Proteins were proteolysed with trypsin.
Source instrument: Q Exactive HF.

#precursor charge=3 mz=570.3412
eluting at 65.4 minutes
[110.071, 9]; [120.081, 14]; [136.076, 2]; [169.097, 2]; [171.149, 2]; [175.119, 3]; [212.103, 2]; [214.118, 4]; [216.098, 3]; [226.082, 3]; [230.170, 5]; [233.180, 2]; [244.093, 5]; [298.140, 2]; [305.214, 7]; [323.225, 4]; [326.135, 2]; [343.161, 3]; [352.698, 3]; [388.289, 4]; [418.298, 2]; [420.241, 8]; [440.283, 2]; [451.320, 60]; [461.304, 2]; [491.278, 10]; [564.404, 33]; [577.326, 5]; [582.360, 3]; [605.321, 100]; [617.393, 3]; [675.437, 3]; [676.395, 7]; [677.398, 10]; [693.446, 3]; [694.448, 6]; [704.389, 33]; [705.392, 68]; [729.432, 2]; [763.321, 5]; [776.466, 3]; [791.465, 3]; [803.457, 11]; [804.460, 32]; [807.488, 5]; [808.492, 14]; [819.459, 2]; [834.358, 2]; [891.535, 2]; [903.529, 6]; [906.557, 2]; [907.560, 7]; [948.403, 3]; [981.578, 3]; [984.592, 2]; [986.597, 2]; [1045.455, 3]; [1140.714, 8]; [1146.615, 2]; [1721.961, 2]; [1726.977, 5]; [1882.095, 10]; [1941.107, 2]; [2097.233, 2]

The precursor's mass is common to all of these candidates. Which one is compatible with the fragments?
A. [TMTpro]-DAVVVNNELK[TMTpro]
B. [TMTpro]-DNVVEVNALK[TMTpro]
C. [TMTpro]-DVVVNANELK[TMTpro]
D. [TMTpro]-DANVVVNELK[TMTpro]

D, [TMTpro]-DANVVVNELK[TMTpro]. Matched ions (b and y): 6 for A, 3 for B, 5 for C and 10 for D.

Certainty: 99%
Explained peaks: 605.32 -> b(3); 451.32 -> y(1); 564.40 -> y(2); 704.39 -> b(4); 803.46 -> b(5); 491.28 -> b(2); 420.24 -> b(1); 676.40 -> a(4); 305.21 -> cleaved tag; 244.09 -> int. NE; 577.33 -> a(3); 807.49 -> y(4); 214.12 -> int. NV; 693.45 -> y(3); 226.08 -> int. NE-H2O; 343.16 -> int. VNE; 216.10 -> int. NE-CO; 675.44 -> y(3)-H2O; 906.56 -> y(5)